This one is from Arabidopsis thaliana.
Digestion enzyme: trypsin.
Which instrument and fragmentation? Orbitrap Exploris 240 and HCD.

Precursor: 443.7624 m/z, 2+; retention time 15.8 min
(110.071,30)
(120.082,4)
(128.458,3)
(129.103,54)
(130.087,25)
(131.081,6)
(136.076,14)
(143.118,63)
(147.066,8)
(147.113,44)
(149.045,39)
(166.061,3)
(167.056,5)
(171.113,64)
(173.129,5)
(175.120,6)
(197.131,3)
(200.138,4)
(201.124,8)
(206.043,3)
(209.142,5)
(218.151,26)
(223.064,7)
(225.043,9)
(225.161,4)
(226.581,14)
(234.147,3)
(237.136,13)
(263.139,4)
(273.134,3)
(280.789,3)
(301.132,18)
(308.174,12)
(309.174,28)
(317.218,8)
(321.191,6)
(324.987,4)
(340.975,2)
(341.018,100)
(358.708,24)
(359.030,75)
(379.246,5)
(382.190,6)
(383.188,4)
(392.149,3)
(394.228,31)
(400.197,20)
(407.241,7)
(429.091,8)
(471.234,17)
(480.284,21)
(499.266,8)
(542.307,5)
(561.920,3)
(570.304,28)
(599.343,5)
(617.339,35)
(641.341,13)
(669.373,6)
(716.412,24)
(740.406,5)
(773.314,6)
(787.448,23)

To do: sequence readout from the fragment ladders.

The precursor is at m/z 443.7624, its charge is 2+, and its neutral mass is 885.510 Da.

The y series is read from the C-terminus and starts from water plus a proton (19.018):
y1 147.113: +128.095 = K
y2 218.151: +71.038 = A
y3 317.218: +99.067 = V
y4 480.284: +163.066 = Y
y5 617.339: +137.055 = H
y6 716.412: +99.073 = V
y7 787.448: +71.036 = A
The whole peptide (MH+) lies 99.07 above the last y ion, matching V

With a proton (1.007) as the starting point, the b ladder from the N-terminus reads:
b2 171.113: +170.106 = perhaps A + V, or G + L/I (order unknown)
b4 407.241: +236.128 = perhaps H + V (order unknown)
b5 570.304: +163.063 = Y
b6 669.373: +99.069 = V
b7 740.406: +71.033 = A
Last b ion to whole peptide (MH+, less water): 128.10 = K

VAVHYVAK, calculated mass 885.507 Da, is the peptide that was matched.

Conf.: 99%
Interpreted peaks:
  110.071 imm(H)
  129.103 y1-H2O
  130.087 y1-NH3
  136.076 imm(Y)
  143.118 a2
  147.113 y1
  171.113 b2
  200.138 y2-H2O
  201.124 y2-NH3
  209.142 internal-VH-CO
  218.151 y2
  237.136 internal-VH
  263.139 internal-YV
  273.134 internal-HY-CO
  301.132 internal-HY
  308.174 internal-AVH
  309.174 y5++
  317.218 y3
  358.708 y6++
  379.246 a4
  394.228 y7++
  400.197 internal-VHY
  407.241 b4
  471.234 internal-AVHY
  480.284 y4
  499.266 internal-VHYV
  542.307 a5
  570.304 b5
  617.339 y5
  669.373 b6
  716.412 y6
  740.406 b7
  787.448 y7